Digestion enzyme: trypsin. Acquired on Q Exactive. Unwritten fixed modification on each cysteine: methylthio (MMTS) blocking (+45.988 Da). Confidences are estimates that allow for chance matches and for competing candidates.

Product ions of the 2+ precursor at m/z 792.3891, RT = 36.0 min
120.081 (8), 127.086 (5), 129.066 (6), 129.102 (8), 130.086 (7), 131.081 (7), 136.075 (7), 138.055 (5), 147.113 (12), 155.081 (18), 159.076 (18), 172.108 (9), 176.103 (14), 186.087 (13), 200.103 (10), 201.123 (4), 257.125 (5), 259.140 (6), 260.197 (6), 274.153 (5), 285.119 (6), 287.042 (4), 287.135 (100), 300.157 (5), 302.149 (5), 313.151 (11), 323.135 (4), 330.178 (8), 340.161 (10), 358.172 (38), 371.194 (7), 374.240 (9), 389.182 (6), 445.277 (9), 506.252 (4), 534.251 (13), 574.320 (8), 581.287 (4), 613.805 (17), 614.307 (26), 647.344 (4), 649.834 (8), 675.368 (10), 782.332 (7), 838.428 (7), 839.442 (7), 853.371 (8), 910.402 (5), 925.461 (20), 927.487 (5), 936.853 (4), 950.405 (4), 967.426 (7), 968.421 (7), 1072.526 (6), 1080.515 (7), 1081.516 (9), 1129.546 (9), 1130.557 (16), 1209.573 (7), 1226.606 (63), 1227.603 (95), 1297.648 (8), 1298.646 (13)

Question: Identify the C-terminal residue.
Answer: Lysine, symbol K.

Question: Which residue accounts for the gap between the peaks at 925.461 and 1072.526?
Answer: Here the gap is 147.065, a match for phenylalanine (F) with its residue mass of 147.068.

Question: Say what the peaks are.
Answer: y1 +K at 147.113 | y2 +I at 260.197 | y3 +N at 374.240 | y4 +A at 445.277 | y5 +E at 574.320 | y6 +T at 675.368 | y7 +Y at 838.428 | y8 +S at 925.461 | y9 +F at 1072.526 | y10 +G at 1129.546 | y11 +P at 1226.606 | y11^2 at 613.805 | y12 +A at 1297.648 | b2 +TG at 159.076 | b3 +Q at 287.135 | b4 +A at 358.172 | y1-18 at 129.102 | y1-17 at 130.086 | y11-17 at 1209.573 | b4-18 at 340.161 | a2 at 131.081 | a3 at 259.140 | a4 at 330.178 | PG-28 internal at 127.086 | PG internal at 155.081 | QA-28 internal at 172.108 | GQ internal at 186.087 | QA internal at 200.103 | GQA internal at 257.125 | PGF internal at 302.149 | PGFS internal at 389.182 | imm. F at 120.081 | imm. Y at 136.075 | y11 iso1 at 1227.603

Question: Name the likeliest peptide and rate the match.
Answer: TGQAPGFSYTEANIK, probability 99%

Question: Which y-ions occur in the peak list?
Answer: y1, y2, y3, y4, y5, y6, y7, y8, y9, y10, y11 and y12.